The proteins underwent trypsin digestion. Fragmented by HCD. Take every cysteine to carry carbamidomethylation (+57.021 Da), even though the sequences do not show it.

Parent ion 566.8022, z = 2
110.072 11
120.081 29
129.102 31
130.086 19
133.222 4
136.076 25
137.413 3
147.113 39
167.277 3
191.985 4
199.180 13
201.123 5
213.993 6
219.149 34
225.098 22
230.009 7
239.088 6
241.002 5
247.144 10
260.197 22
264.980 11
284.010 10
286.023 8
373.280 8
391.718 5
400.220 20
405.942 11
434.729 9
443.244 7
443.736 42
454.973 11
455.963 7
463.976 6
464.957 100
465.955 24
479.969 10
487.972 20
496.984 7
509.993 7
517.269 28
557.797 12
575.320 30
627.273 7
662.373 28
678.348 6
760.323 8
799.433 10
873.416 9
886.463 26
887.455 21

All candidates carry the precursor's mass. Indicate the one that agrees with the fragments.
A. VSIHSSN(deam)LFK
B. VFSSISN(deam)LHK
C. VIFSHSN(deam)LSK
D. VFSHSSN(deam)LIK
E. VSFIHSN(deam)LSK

VFSHSSN(deam)LIK, listed as D.

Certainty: 99%
Annotation:
110.072  H immonium
120.081  F immonium
129.102  y(1)-H2O
130.086  y(1)-NH3
147.113  y(1)
219.149  a(2)
225.098  internal-SH
247.144  b(2)
260.197  y(2)
373.280  y(3)
400.220  y(7)^2+
434.729  y(8)-H2O^2+
443.736  y(8)^2+
517.269  y(9)^2+
557.797  parent-H2O^2+
662.373  y(6)
760.323  b(7)
799.433  y(7)
873.416  b(8)
886.463  y(8)